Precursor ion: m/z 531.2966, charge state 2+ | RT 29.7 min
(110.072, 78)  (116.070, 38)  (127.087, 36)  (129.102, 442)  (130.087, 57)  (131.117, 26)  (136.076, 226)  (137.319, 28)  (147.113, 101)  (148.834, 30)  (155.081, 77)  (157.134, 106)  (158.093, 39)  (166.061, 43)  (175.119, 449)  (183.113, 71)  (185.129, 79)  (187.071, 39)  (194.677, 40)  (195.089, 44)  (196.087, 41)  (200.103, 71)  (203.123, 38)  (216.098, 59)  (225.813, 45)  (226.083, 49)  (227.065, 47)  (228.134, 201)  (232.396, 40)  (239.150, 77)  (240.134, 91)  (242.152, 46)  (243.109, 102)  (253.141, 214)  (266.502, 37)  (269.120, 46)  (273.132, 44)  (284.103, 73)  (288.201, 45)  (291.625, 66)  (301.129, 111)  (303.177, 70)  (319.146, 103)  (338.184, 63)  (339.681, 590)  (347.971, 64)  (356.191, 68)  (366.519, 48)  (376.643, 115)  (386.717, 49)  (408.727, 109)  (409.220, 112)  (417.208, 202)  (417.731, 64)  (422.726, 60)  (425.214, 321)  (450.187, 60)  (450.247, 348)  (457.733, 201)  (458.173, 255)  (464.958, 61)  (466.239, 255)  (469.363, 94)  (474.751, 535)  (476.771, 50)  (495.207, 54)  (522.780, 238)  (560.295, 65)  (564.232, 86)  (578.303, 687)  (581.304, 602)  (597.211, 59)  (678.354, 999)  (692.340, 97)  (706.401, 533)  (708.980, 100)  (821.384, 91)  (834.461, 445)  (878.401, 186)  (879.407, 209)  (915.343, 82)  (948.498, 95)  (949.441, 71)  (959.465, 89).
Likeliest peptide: INQKQFQR (99%)
PTMs: none
Formula: C46H76N16O13
Explained intensity: 35%
Cleavages seen: 7 of 7
Measured neutral mass: 1060.579 Da
Residues whose order the peaks leave open: none
What each peak is: {"158.093": "y1-NH3+", "175.119": "y1+", "228.134": "b2+", "303.177": "y2+", "338.184": "b3-H2O+", "356.191": "b3+", "409.220": "y6-NH3++", "417.731": "y6++", "450.247": "y3+", "466.239": "y7-NH3++", "474.751": "y7++", "522.780": "p-NH3++", "560.295": "y4-H2O+", "578.303": "y4+", "706.401": "y5+", "834.461": "y6+", "948.498": "y7+"}

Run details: Taxonomy: Homo sapiens. Fragmented by HCD.